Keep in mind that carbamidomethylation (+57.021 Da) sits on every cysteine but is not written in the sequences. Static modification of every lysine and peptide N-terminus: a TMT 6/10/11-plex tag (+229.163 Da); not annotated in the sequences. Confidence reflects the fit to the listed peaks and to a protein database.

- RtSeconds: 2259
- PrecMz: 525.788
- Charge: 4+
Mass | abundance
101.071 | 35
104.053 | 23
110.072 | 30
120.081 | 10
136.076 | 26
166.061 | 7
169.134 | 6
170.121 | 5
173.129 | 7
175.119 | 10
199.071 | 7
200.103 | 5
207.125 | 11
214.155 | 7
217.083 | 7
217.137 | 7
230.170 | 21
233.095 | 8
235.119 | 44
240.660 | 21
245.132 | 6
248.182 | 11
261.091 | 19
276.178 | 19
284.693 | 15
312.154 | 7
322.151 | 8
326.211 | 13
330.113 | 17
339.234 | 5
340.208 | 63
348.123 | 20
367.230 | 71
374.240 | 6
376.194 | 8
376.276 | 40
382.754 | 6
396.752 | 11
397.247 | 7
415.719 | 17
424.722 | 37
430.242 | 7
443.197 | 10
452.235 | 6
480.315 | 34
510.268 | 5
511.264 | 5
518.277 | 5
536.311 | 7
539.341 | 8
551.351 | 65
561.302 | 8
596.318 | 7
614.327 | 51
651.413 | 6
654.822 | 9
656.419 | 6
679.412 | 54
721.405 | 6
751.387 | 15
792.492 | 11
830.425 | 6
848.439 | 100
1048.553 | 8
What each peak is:
m/z 101.07: imm. Q
m/z 104.05: imm. M
m/z 110.07: imm. H
m/z 175.12: y1
m/z 199.07: int(ES-H2O)
m/z 200.10: int(AQ)
m/z 207.13: int(PH-CO)
m/z 217.08: int(ES)
m/z 217.14: int(IM-CO)
m/z 230.17: intact tag
m/z 233.10: int(ME-CO)
m/z 235.12: int(PH)
m/z 240.66: b2^2
m/z 245.13: int(IM)
m/z 261.09: int(ME)
m/z 276.18: b3^2
m/z 322.15: int(PHS)
m/z 330.11: int(MES-H2O)
m/z 339.23: a1
m/z 340.21: b4^2
m/z 348.12: int(MES)
m/z 367.23: b1
m/z 376.19: y7^2
m/z 396.75: b5^2
m/z 415.72: y8-H2O^2
m/z 424.72: y8^2
m/z 430.24: y4
m/z 480.32: b2
m/z 510.27: y5-NH3
m/z 518.28: b7-NH3^2
m/z 551.35: b3
m/z 561.30: b8-H2O^2
m/z 596.32: y6-H2O
m/z 614.33: y6
m/z 651.41: a4
m/z 654.82: y12^2
m/z 679.41: b4
m/z 751.39: y7
m/z 792.49: b5
m/z 830.43: y8-H2O
m/z 848.44: y8
m/z 1048.55: y10
Potential peptides:
#1 HLAQIMESIPHSPGPTR 0.99
Chemical formula: C89[13C]4H151N26[15N]O26S | Calculated monoisotopic mass: 2099.1149 Da | Intensity explained: 81% | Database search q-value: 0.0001 | Protein match: Glutaminyl-peptide cyclotransferase-like protein (Qpctl, F7FB82) | Residues: 243-259 | Species: Rattus norvegicus | Neutral mass: 2099.123 Da

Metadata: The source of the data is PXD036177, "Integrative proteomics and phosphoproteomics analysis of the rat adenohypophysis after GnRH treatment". Organism(s): Rattus norvegicus. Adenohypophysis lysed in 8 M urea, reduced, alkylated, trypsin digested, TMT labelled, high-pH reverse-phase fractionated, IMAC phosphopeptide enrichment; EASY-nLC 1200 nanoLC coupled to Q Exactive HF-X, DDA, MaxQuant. Experimental condition: material: adenohypophysis; multiplexed conditions: negative control and GnRH (gonadorelin) treated. The proteins were cleaved with trypsin. Peptides were fragmented with HCD.